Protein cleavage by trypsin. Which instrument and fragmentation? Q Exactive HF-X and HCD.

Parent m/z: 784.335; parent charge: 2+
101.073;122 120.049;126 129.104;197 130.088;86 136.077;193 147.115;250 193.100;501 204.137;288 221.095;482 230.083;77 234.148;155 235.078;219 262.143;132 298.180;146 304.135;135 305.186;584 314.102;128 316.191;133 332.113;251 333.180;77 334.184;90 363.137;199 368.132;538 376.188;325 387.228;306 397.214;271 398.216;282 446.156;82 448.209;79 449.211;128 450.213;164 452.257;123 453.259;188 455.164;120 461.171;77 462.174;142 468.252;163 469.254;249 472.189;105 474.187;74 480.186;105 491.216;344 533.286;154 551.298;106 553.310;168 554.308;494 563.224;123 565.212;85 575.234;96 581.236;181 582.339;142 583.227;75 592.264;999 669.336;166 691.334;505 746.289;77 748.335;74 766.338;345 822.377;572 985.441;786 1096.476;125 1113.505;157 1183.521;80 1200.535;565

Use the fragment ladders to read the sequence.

The precursor has m/z 784.335 and charge 2+, which gives a neutral mass of 1566.655 Da.

y ladder as read from the C-terminus, with water plus a proton (19.018) as the base:
y1 147.115: +128.097 = K
y2 262.143: +115.028 = D
y3 376.188: +114.045 = N
y4 491.216: +115.028 = D
y5 592.264: +101.048 = T
y6 691.334: +99.070 = V
y7 822.377: +131.043 = M
y8 985.441: +163.064 = Y
y9 1113.505: +128.064 = Q
y10 1200.535: +87.030 = S
MH+ - last y ion: 367.13 = residues not identified by this step

In the b series, reading runs from the N-terminus and begins at a proton (1.007):
b2 221.095: +220.088 = possibly G + Y (order not shown)
b3 368.132: +147.037 = M(+15.99)
b4 455.164: +87.032 = S
b5 583.227: +128.063 = Q
b6 746.289: +163.062 = Y

Combined: [gap 220.088]M[Oxidation]SQYMVTDNDK. These steps give only the mass of each gap.

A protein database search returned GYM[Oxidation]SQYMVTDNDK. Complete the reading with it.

220.088: GY, 220.085 by calculation
Calculated mass 1566.633 Da; observed 1566.655 Da.

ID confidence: very high, 99%
Fragment assignments: 592.264 y(5) | 985.441 y(8) | 822.377 y(7) | 1200.535 y(10) | 368.132 b(3) | 691.334 y(6) | 193.100 a(2) | 221.095 b(2) | 491.216 y(4) | 376.188 y(3) | 147.115 y(1) | 235.078 int M[Oxidation]S | 363.137 int M[Oxidation]SQ | 129.104 y(1)-18 | 136.077 imm Y | 1113.505 y(9) | 304.135 b(3)-64 | 262.143 y(2) | 1096.476 y(9)-17 | 101.073 imm Q | 455.164 b(4) | 575.234 y(5)-17 | 130.088 y(1)-17 | 565.212 b(5)-18 | 446.156 int TDND | 746.289 b(6) | 583.227 b(5) | 474.187 y(4)-17